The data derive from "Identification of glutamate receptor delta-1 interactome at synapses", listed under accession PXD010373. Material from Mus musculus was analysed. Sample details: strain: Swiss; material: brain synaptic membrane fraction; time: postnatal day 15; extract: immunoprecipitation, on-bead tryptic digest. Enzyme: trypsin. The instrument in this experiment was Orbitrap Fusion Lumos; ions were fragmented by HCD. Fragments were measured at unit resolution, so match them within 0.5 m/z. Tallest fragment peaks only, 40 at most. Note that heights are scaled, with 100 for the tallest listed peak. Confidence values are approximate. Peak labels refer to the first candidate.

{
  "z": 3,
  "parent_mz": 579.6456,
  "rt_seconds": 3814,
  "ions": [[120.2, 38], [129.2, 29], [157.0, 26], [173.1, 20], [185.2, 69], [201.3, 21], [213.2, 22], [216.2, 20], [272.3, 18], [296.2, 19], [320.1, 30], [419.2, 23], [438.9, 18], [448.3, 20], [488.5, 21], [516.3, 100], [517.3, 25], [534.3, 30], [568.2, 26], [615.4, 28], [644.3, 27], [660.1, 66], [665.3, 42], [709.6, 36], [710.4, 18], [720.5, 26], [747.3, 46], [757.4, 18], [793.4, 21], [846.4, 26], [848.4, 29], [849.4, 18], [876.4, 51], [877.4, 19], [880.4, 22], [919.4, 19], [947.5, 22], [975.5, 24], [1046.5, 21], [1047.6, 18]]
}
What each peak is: y7 (848.4) | y8 (919.4) | y10++ (568.2) | y12++ (660.1) | y13++ (709.6) | b2 (173.1) | b3 (320.1) | b4 (419.2) | y1-H2O (129.2) | y11-H2O++ (615.4) | Imm-F (120.2) | y7 13C (849.4)
Best hit: DGFVALSKAPDNYIVK
Confidence: good, 90%
Modified residues: none; Calculated mass: 1735.9145 Da; Precursor mass error: +0.3 ppm; Explained intensity: 31%; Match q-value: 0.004; Protein match: ATP-dependent RNA helicase DDX1 (Ddx1, Q91VR5); Residues: 253-268; Organism: Mus musculus; Measured neutral mass: 1735.915 Da